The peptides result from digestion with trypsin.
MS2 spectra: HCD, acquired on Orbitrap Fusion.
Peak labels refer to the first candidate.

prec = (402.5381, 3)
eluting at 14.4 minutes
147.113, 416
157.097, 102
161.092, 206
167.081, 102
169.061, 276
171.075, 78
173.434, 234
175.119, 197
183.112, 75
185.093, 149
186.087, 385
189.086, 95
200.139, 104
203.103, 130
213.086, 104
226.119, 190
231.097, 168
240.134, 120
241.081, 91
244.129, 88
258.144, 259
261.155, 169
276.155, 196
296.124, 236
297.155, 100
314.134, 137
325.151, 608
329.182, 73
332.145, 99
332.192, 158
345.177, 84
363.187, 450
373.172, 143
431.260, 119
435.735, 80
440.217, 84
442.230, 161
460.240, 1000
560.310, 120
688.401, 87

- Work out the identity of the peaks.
  y1 +K at 147.113, y2 +N at 261.155, y3 +A at 332.192, y4 +V at 431.260, y6 +KE at 688.401, b2 +ST at 189.086, y2-NH3 at 244.129, y8-H2O²⁺ at 435.735, b2-H2O at 171.075, a2 at 161.092, int. EAK at 329.182

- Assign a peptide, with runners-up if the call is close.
  STEEAKEVANK
Certainty: 0.99

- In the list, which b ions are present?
  b2.

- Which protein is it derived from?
  Pyruvate carboxylase (pycA, Q18CA4), residues 144 to 154.